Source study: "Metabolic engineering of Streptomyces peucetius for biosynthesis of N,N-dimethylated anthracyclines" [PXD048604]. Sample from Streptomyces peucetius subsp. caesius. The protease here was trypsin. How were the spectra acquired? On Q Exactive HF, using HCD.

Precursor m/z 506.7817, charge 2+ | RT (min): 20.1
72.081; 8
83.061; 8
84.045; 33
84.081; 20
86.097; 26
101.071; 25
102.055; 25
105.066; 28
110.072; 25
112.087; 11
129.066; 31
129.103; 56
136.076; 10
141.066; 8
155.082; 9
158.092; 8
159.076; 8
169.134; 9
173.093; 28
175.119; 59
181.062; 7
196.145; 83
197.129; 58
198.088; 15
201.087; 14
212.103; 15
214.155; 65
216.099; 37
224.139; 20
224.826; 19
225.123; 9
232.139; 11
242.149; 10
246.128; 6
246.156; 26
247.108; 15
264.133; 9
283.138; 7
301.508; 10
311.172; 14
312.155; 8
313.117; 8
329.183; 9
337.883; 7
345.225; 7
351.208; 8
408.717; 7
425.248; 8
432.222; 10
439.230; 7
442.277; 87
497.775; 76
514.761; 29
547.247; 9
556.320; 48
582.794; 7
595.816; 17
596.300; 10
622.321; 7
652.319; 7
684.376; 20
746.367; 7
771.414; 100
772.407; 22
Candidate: QISQNPAVR
Reliability: secure, 99%
Formula: C42H73N15O14
Theoretical neutral mass: 1011.5461 Da
Error: +2.7 ppm
Cleavages seen: 6 of 8
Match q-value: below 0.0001
Fragment matches:
72.081: V immonium
84.045: Q-NH3 immonium
86.097: L/I immonium
101.071: a1
112.087: R-NH3 immonium
158.092: y1-NH3
175.119: y1
198.088: int SQ-H2O
212.103: int NP
214.155: a2
216.099: int SQ
224.139: b2-H2O
225.123: b2-NH3
242.149: b2
283.138: int NPA
311.172: b3-H2O
312.155: b3-NH3
329.183: b3
345.225: y3
425.248: y4-NH3
439.230: b4-H2O
442.277: y4
497.775: p-H2O++
556.320: y5
684.376: y6
771.414: y7